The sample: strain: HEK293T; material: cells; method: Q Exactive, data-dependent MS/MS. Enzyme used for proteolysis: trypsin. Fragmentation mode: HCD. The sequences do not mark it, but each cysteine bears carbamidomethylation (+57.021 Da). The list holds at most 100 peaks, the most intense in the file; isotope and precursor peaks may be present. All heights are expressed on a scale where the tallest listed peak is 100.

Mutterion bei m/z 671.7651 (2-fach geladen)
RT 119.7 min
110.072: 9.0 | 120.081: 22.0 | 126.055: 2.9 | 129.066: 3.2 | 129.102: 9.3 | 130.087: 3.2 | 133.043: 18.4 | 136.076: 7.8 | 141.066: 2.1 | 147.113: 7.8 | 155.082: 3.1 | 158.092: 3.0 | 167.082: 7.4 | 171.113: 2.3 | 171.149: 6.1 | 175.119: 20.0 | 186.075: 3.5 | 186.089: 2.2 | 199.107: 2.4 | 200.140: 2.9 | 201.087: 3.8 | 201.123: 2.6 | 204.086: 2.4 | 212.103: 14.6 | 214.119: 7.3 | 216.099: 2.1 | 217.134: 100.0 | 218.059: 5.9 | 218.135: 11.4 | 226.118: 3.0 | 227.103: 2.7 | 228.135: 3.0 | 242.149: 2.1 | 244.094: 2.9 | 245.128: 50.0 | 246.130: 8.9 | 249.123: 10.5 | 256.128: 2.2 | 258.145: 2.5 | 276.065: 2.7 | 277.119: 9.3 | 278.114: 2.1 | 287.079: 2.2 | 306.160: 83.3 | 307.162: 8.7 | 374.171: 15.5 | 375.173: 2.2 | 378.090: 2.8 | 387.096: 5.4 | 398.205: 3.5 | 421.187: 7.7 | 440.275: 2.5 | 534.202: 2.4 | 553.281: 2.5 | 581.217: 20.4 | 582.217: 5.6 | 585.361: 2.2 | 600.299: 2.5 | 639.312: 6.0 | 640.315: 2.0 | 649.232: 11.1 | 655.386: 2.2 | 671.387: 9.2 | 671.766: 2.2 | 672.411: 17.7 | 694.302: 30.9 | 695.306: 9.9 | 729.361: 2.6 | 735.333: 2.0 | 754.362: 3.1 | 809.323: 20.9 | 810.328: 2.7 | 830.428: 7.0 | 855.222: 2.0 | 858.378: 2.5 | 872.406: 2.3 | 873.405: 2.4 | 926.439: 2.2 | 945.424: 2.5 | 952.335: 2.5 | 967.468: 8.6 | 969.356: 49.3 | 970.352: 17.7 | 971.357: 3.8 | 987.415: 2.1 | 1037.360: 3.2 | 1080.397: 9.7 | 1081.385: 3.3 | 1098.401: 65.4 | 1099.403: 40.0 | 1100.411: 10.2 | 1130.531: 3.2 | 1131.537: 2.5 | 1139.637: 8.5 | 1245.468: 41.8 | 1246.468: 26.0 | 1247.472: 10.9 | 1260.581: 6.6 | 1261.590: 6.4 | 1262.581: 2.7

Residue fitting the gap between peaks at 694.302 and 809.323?
Gap: 115.021 | Match: aspartate (D) | Residue mass: 115.027

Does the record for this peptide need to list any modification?
No, there is none to report.

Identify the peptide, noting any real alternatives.
PFECDICDMR
Certainty: 99%

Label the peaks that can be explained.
[(120.081, "immonium F"), (133.043, "immonium C(cam)"), (158.092, "y1-NH3"), (175.119, "y1"), (217.134, "a2"), (218.135, "a2 isotope"), (245.128, "b2"), (246.130, "b2 isotope"), (249.123, "FE-CO internal"), (276.065, "CD internal"), (277.119, "FE internal"), (306.160, "y2"), (307.162, "y2 isotope"), (374.171, "b3"), (375.173, "b3 isotope"), (421.187, "y3"), (534.202, "b4"), (581.217, "y4"), (582.217, "y4 isotope"), (649.232, "b5"), (671.766, "p 2+"), (694.302, "y5"), (695.306, "y5 isotope"), (809.323, "y6"), (810.328, "y6 isotope"), (952.335, "y7-NH3"), (969.356, "y7"), (970.352, "y7 isotope"), (971.357, "y7 2nd isotope"), (1080.397, "y8-H2O"), (1081.385, "y8-NH3"), (1098.401, "y8"), (1099.403, "y8 isotope"), (1100.411, "y8 2nd isotope"), (1245.468, "y9"), (1246.468, "y9 isotope"), (1247.472, "y9 2nd isotope")]

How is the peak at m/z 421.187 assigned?
Identity of m/z 421.187: y3 - the last 3 residues (DMR), charge 1+.

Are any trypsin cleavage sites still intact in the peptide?
None present.

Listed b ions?
b2, b3, b4 and b5.

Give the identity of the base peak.
For m/z 217.134, the assignment is a2: the first 2 residues (PF), charge 1+, minus CO.